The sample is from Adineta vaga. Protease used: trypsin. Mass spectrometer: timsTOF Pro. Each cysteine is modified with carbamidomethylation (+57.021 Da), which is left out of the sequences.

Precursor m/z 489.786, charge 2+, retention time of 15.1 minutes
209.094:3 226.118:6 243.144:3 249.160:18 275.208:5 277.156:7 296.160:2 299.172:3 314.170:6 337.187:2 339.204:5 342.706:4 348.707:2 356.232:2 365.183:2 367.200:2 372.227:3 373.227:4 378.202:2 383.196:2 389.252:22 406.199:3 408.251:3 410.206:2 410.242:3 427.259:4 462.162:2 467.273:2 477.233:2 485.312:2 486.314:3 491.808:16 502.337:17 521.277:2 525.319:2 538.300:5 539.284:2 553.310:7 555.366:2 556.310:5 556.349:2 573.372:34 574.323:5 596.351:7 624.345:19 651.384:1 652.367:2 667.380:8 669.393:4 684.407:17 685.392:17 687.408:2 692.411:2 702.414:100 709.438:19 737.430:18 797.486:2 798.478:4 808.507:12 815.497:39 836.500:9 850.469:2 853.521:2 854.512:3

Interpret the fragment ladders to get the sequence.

The neutral mass of the precursor (m/z 489.786, 2+) is 977.557 Da.

y series, read from the C-terminus, beginning at water plus a proton (19.018):
y2 275.208: +256.190 = a gap consistent with K + K
y3 389.252: +114.044 = N
y4 502.337: +113.085 = L/I
y5 573.372: +71.035 = A
y6 702.414: +129.042 = E
y7 815.497: +113.083 = L/I
From the last y ion up to MH+: 163.07 = Y

b ions read from the N-terminal end; the starting point is a proton (1.007):
b2 277.156: +276.149 = maybe L/I + Y; order not shown
b3 406.199: +129.043 = E
b4 477.233: +71.034 = A

From these steps alone: YLEALN(256.190 Da). Read L as L or I.

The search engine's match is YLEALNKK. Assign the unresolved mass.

256.190 = KK (calculated 256.190)
Calculated mass 977.555 Da; observed 977.557 Da.

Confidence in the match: 99%
What each peak is: y2 275.208, y3 389.252, y4 502.337, y5 573.372, y6 702.414, y7 815.497, y7(2+) 408.251, b2 277.156, b3 406.199, b4 477.233, y3-17 372.227, y4-17 485.312, y5-17 556.349, y6-18 684.407, y6-17 685.392, y6-18(2+) 342.706, y7-18 797.486, y7-17 798.478, a2 249.160, a3 378.202, int NK 243.144, int LEA-18 296.160, int ALN 299.172, int LEA 314.170, int LNK 356.232, int LEAL 427.259